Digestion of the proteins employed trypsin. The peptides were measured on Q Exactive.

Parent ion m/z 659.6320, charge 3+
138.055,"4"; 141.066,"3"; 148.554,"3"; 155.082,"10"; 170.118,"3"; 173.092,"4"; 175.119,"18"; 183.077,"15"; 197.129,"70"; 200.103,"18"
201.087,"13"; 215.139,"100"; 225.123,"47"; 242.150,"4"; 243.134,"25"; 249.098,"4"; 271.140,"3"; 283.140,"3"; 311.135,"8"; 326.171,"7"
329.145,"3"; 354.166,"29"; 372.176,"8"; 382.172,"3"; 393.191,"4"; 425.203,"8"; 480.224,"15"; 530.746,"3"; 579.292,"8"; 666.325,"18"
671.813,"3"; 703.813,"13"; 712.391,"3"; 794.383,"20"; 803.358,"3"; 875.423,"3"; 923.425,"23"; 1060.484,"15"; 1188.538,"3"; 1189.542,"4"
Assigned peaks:
175.12 y1
393.19 y3
480.22 y4
579.29 y5
666.33 y6
794.38 y7
923.43 y8
1060.48 y9
530.75 y9^2+
1188.54 y10
703.81 y12^2+
803.36 y14^2+
243.13 b2
372.18 b3
671.81 y12-CH4SO^2+
225.12 b2-H2O
354.17 b3-H2O
425.20 b4-H2O
215.14 a2
173.09 EA-CO internal
183.08 EA-H2O internal
200.10 AQ internal
201.09 EA internal
271.14 AQA internal
311.14 EAQ-H2O internal
329.15 EAQ internal
1189.54 y10 iso1
Best candidate: ELEAQAM[Oxidation]QHEQSVSSMR (0.99)
Calculated mass: 1975.8728 Da | Intensity explained: 78% | Bond coverage: 12 of 16 | Observed mass: 1975.874 Da